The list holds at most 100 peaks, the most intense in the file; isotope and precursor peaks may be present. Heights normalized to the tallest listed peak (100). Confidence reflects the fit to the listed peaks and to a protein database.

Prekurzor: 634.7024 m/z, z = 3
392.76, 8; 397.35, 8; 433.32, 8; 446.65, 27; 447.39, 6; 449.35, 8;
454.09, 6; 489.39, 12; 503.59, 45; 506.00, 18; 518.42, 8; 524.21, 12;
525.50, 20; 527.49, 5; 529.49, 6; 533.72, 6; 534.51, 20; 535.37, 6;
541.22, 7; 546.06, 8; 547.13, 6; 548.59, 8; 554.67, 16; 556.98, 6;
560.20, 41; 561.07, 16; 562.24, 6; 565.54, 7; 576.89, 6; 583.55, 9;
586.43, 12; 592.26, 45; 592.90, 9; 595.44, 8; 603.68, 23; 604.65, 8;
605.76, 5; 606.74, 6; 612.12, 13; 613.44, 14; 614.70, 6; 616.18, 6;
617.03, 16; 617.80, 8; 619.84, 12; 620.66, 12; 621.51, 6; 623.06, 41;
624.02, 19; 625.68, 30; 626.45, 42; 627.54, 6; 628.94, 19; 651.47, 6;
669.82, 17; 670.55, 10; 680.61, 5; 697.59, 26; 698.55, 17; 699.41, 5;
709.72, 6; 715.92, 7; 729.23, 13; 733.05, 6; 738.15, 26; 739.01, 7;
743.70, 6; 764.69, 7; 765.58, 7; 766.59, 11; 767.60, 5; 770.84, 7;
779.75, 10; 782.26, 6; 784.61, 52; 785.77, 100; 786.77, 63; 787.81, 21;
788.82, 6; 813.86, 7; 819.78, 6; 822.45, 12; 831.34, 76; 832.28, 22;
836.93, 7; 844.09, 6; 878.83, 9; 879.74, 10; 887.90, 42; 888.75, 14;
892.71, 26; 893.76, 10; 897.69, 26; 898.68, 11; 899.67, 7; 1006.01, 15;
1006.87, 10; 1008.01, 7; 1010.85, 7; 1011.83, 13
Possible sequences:
1. KLSVHDLVLLSGGHTIGR: very strong, 99%
Elemental formula: C84H144N26O24; Precursor mass error: +0.4 ppm; Bond coverage: 11 of 17; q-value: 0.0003; Residues whose order the peaks leave open: S3-V4, L7-V8, H14-T15, I16-R18
Fragment ions:
831.34  y16^2
784.61  y8
592.26  y17^3
503.59  b9^2
887.90  y17^2
560.20  b10^2
623.06  b12-H2O^2
738.15  y14^2
897.69  y9
892.71  b8
697.59  y7
628.94  precursor-H2O^3
506.00  y10^2
669.82  y13^2
729.23  b14^2 or y14-H2O^2
612.12  y12^2
766.59  y8-H2O
898.68  y9 iso1
893.76  b8 iso1
779.75  b15^2
583.55  y5

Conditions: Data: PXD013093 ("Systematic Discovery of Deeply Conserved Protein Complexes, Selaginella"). Sample: Selaginella moellendorffii. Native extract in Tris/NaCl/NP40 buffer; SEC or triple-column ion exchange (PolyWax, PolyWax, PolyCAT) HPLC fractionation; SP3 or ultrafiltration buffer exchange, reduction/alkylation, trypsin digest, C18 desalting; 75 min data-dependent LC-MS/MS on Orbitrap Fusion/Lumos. Conditions of this sample: run type: fraction series; material: green tissue; extract: native protein extract, size exclusion chromatography; fraction: SEC fraction 30. Peptides were produced with trypsin as the protease. For these measurements the instrument was Orbitrap Fusion Lumos. Fragment m/z values are accurate only to about 0.5.